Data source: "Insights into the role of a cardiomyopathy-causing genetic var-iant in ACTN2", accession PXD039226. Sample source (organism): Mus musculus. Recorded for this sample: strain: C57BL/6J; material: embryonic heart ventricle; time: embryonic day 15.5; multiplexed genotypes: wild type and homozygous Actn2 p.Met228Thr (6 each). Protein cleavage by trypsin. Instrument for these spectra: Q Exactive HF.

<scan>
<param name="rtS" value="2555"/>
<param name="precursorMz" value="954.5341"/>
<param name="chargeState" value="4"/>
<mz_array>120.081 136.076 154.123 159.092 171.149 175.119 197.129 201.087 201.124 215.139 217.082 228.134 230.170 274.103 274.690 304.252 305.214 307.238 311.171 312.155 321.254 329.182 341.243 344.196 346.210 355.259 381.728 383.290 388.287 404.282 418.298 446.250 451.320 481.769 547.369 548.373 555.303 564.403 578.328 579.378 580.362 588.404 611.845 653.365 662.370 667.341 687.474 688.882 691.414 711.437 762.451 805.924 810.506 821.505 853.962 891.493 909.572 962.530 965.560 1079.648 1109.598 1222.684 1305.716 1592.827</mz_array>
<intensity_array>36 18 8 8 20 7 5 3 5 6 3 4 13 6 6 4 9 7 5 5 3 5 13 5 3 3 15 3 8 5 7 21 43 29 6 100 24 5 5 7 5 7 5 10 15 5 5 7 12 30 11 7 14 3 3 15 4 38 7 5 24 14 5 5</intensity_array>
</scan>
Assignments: y1 +K(+304.21) at 451.32, y2 +P at 548.37, y2^2+ at 274.69, y3 +Y at 711.44, y4 +V at 810.51, y5 +V at 909.57, b1 +(+304.21)-I at 418.30, b2 +C(+57.02) at 578.33, b3 +L at 691.41, b4 +A at 762.45, b5 +E at 891.49, b6 +A at 962.53, b7 +F at 1109.60, b8 +L at 1222.68, b9-H2O at 1305.72, b12-H2O at 1592.83, int LT-H2O at 197.13, int AE at 201.09, int IS at 201.12, int LT at 215.14, int DT at 217.08, int LN at 228.13, int SEG at 274.10, int LNT-H2O at 311.17, int LNT at 329.18, imm(F) at 120.08, imm(Y) at 136.08, whole tag at 305.21
Candidates, best first:
1. (+304.21)-IC(+57.02)LAEAFLTADTILNTLQNISEGLVVYPK(+304.21)	0.90
Modified residues: a TMTpro tag on the N-terminus, carbamidomethylation on C2 and a TMTpro tag on K29; Formula: C161[13C]14H286N36[15N]4O51S; Precursor mass error: -0.4 ppm; Protein: Adenylosuccinate lyase (Adsl, P54822); Precursor neutral mass: 3814.107 Da
Looks chimeric with: (+304.21)-VIAVYDLGGGTFDISILEIQK(+304.21) (3+), giving y2 at 579.38, b3 at 588.40, b4 at 687.47, y4 at 821.51, b6 at 965.56